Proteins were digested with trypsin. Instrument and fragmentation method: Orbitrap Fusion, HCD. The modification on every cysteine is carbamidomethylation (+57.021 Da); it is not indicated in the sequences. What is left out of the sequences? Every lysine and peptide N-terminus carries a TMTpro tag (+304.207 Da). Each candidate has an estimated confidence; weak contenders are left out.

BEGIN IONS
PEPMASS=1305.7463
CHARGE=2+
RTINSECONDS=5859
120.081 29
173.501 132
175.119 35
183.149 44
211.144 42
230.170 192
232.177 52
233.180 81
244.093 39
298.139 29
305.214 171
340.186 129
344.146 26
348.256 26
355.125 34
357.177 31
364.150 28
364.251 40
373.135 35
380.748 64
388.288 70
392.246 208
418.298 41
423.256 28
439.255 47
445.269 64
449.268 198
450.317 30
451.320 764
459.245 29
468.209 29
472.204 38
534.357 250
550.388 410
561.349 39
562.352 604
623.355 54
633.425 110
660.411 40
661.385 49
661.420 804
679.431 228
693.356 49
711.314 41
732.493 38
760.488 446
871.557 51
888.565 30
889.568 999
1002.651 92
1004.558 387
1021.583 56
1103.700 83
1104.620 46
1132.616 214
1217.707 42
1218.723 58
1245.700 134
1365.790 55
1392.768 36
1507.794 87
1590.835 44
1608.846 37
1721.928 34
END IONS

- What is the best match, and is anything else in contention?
  1) SGLVVEDQLFDTLPLEVK (0.99)

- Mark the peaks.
  120.08 is imm F, 183.15 is internal-LP-CO, 211.14 is internal-LP, 244.09 is internal-DQ, 305.21 is tag ion, 340.19 is internal-PLE, 344.15 is internal-VED, 355.13 is internal-EDQ-H2O, 357.18 is internal-DQL, 364.15 is internal-FDT, 364.25 is a1, 373.14 is internal-EDQ, 392.25 is b1, 439.26 is internal-PLEV, 449.27 is b2, 451.32 is y1, 472.20 is internal-VEDQ, 534.36 is a3, 550.39 is y2, 562.35 is b3, 633.43 is a4, 661.42 is b4, 679.43 is y3, 732.49 is a5, 760.49 is b5, 871.56 is y5-H2O, 889.57 is y5, 1002.65 is y6, 1004.56 is b7, 1103.70 is y7, 1104.62 is a8, 1132.62 is b8, 1217.71 is a9, 1218.72 is y8, 1245.70 is b9, 1365.79 is y9, 1392.77 is b10, 1507.79 is b11, 1590.84 is b12-H2O, 1608.85 is b12, 1721.93 is b13

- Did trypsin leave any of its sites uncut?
  The peptide contains none.

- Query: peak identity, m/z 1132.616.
  The signal at m/z 1132.616 corresponds to b8, namely the first 8 residues (SGLVVEDQ), charge 1+.